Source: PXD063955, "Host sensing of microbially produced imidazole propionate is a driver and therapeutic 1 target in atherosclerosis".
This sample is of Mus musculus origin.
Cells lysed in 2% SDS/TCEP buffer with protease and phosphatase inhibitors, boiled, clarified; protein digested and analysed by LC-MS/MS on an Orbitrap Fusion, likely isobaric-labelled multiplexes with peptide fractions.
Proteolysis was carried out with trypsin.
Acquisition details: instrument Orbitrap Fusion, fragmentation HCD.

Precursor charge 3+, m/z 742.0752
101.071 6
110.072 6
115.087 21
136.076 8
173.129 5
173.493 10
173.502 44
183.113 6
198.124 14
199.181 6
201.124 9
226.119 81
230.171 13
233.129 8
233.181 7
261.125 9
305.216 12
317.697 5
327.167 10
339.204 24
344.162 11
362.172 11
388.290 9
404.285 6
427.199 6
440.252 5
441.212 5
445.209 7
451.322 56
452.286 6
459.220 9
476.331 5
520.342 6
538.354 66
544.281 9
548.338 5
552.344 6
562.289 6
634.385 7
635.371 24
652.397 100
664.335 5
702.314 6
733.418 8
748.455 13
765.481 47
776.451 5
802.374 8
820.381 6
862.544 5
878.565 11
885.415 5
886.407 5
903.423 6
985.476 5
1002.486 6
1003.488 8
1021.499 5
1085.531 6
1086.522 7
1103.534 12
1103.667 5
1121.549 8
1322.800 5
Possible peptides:
#1 LSGSNPYTTVTPQIINSK[TMTpro] - high, 99%
PTMs: a TMTpro tag on K18 | Theoretical neutral mass: 2223.2072 Da | Precursor mass error: -1.5 ppm | Matched intensity: 74% | Cleavages seen: 9 of 17 | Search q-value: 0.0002 | Protein's organism: Mus musculus
Peak labels:
101.071 6 imm Q
110.072 6 ?
115.087 21 ?
136.076 8 imm Y
173.129 5 a2
173.493 10 ?
173.502 44 ?
183.113 6 b2-H2O
198.124 14 int. PQ-CO
199.181 6 ?
201.124 9 b2
226.119 81 int. PQ
230.171 13 ?
233.129 8 int. PY-CO
233.181 7 ?
261.125 9 int. PY
305.216 12 cleaved tag
317.697 5 y3-H2O^2
327.167 10 b4-H2O
339.204 24 int. PQI
344.162 11 int. PYT-H2O
362.172 11 int. PYT
388.290 9 ?
404.285 6 ?
427.199 6 ?
440.252 5 int. TPQI
441.212 5 b5-H2O
445.209 7 ?
451.322 56 y1
452.286 6 int. PQII
459.220 9 b5
476.331 5 ?
520.342 6 y2-H2O
538.354 66 y2
544.281 9 ?
548.338 5 ?
552.344 6 y7^2
562.289 6 int. PYTTV
634.385 7 y3-H2O
635.371 24 y3-NH3
652.397 100 y3
664.335 5 ?
702.314 6 b7-NH3
733.418 8 ?
748.455 13 y4-NH3
765.481 47 y4
776.451 5 ?
802.374 8 b8-H2O
820.381 6 b8
862.544 5 ?
878.565 11 y5
885.415 5 ?
886.407 5 ?
903.423 6 b9-H2O
985.476 5 ?
1002.486 6 b10-H2O
1003.488 8 ?
1021.499 5 ?
1085.531 6 ?
1086.522 7 ?
1103.534 12 b11-H2O
1103.667 5 y7
1121.549 8 b11
1322.800 5 ?